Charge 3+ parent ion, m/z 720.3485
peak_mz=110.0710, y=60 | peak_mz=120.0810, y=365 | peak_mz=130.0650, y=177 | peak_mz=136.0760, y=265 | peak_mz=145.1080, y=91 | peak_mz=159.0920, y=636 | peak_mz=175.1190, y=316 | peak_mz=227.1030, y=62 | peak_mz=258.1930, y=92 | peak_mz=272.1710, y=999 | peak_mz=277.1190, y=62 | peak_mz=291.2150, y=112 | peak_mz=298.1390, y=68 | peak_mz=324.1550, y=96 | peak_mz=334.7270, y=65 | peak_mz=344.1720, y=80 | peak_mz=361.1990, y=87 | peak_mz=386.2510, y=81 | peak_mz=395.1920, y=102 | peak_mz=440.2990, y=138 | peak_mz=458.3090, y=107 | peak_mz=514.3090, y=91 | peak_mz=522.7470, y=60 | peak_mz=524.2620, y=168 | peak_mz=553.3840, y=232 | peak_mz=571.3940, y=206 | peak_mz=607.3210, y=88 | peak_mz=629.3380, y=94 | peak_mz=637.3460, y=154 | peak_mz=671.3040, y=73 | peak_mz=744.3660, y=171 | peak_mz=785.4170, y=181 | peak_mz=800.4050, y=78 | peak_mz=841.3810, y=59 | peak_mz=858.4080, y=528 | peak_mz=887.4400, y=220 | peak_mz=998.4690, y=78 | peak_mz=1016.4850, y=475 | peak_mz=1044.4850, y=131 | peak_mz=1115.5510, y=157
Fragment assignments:
175.1190: y1 +R
361.1990: y2 +W
524.2620: y3 +Y
637.3460: y4 +L
800.4050: y5 +Y
887.4400: y6 +S
1016.4850: y7 +E
1115.5510: y8 +V
258.1930: b1 +[iTRAQ4plex]-L
386.2510: b2 +Q
514.3090: b3 +Q
629.3380: b4 +D
744.3660: b5 +D
858.4080: b6 +N
1044.4850: b7 +W
344.1720: y2-NH3
998.4690: y7-H2O
841.3810: b6-NH3
136.0760: imm(Y)
159.0920: imm(W)
145.1080: whole tag
Proposed peptide: [iTRAQ4plex]-LQQDDNWVESYLYWR (0.99)
Calculated monoisotopic mass: 2158.0242 Da | Error: -0.2 ppm | Bond coverage: 14 of 14 | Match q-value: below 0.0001 | Source protein: Motile sperm domain-containing protein 2 (Mospd2, Q9CWP6) | Location: 40-54 | Taxon: Mus musculus | Precursor neutral mass: 2158.024 Da | Residues whose order the peaks leave open: none

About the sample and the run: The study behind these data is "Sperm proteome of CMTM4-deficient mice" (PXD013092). The biological source of the sample is Mus musculus. Sample conditions: material: sperm; itraq mix: Cmtm4 knockout and wild type. Proteolytic enzyme: trypsin. Instrument of acquisition: Q Exactive.